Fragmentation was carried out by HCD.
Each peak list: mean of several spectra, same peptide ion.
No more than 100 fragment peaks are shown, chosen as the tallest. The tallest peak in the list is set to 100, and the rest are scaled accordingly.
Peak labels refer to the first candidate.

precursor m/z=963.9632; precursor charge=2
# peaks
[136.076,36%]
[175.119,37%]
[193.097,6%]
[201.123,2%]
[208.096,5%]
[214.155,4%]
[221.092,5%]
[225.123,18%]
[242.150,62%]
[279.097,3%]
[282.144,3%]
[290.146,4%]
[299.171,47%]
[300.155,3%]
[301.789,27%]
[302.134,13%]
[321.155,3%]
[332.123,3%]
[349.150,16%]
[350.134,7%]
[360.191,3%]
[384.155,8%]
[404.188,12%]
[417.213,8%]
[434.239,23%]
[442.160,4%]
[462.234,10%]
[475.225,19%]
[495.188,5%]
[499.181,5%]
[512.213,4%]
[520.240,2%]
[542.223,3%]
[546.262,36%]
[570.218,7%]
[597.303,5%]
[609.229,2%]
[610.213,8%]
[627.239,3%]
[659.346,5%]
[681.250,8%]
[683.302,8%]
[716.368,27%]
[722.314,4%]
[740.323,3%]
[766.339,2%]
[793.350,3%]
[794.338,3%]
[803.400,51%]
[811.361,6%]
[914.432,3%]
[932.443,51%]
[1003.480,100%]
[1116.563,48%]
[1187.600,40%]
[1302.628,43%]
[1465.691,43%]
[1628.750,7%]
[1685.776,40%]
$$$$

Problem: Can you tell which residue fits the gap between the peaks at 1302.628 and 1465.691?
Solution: It works out to 163.063, which fits tyrosine (Y) (residue mass 163.063).

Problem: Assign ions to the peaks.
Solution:
- 175.119: y1 +R
- 290.146: y2 +D
- 404.188: y3 +N
- 475.225: y4 +A
- 546.262: y5 +A
- 659.346: y6 +I
- 716.368: y7 +G
- 803.400: y8 +S
- 932.443: y9 +E
- 1003.480: y10 +A
- 1116.563: y11 +L
- 1187.600: y12 +A
- 1302.628: y13 +D
- 1465.691: y14 +Y
- 1628.750: y15 +Y
- 1685.776: y16 +G
- 242.150: b2 +LQ
- 299.171: b3 +G
- 462.234: b4 +Y
- 740.323: b6 +YD
- 811.361: b7 +A
- 914.432: y9-H2O
- 225.123: b2-NH3
- 282.144: b3-NH3
- 722.314: b6-H2O
- 793.350: b7-H2O
- 794.338: b7-NH3
- 214.155: a2
- 434.239: a4
- 193.097: int GY-CO
- 221.092: int GY
- 279.097: int YD
- 300.155: int DAL
- 349.150: int QGY
- 350.134: int YDA
- 384.155: int GYY
- 442.160: int YYD
- 499.181: int GYYD
- 512.213: int QGYY
- 136.076: Y immonium

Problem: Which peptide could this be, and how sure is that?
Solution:
- LQGYYDALAESGIAANDR - near certain, 99%

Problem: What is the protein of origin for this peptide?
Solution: HTH-type transcriptional regulator GalR (galR, P03024), residues 195 to 212.